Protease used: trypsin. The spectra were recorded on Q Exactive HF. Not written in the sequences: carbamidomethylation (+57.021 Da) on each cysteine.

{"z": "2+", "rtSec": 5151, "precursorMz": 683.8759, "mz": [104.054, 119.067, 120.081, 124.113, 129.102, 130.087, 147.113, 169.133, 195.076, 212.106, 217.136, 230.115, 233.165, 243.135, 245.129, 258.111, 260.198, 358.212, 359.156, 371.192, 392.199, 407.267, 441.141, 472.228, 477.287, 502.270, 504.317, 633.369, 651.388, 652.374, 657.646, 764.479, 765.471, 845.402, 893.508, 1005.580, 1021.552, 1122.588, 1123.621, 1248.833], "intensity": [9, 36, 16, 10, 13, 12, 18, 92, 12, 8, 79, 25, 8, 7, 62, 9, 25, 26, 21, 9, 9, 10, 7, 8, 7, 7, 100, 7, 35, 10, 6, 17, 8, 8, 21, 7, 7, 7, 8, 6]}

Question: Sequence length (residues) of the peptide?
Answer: 11 residues long.

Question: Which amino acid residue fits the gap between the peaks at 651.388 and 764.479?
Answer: The spacing comes out at 113.091. That corresponds to leucine or isoleucine (L/I), residue mass 113.084.

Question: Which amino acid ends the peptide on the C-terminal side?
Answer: Lysine, symbol K.

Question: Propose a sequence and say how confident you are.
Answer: LMTQEIFPFIK
Confidence in the match: 99%

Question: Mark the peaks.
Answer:
m/z 147.113: y1
m/z 260.198: y2
m/z 407.267: y3
m/z 504.317: y4
m/z 651.388: y5
m/z 764.479: y6
m/z 893.508: y7
m/z 245.129: b2
m/z 129.102: y1-H2O
m/z 130.087: y1-NH3
m/z 217.136: a2
m/z 230.115: int(TQ)
m/z 243.135: int(EI)
m/z 258.111: int(QE)
m/z 358.212: int(IFP)
m/z 359.156: int(TQE)
m/z 371.192: int(QEI)
m/z 392.199: int(FPF)
m/z 104.054: imm(M)
m/z 120.081: imm(F)

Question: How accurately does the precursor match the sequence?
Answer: m/z calculated: 683.8756. Resulting error: +0.4 ppm.